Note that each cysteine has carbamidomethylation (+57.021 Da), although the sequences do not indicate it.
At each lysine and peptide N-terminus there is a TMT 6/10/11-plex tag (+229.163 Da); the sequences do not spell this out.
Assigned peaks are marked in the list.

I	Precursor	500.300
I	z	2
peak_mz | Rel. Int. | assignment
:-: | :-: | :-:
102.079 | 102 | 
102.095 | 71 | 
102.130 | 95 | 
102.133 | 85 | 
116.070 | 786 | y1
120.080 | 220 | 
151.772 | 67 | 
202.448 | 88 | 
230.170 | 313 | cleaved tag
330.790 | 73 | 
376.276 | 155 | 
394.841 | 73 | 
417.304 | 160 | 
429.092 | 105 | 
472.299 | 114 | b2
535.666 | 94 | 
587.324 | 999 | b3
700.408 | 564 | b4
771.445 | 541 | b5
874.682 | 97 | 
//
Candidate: LEDIALP 0.99
PTMs: only the fixed ones; Molecular formula: C43[13C]4H79N8[15N]O14; Share of listed intensity explained: 69%; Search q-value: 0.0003; From protein: Syntaxin-binding protein 2 (Stxbp2, Q62753); Species: Rattus norvegicus; Observed mass: 998.585 Da; Stretches of unproven order: L1-E2

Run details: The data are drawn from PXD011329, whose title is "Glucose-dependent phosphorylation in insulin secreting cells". The material is from Rattus norvegicus. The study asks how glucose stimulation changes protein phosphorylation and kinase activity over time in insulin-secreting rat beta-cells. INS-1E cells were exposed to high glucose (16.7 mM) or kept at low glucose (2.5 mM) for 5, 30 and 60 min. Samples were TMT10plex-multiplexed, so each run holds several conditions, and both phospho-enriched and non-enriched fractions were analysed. Sample details: strain: INS-1E; material: cell lysate; medium: Krebs-Ringer bicarbonate HEPES buffer; multiplexed conditions: high glucose 16.7 mM and low glucose 2.5 mM at 5, 30 and 60 min. Digestion protease: trypsin. Mass spectrometer: LTQ Orbitrap Elite.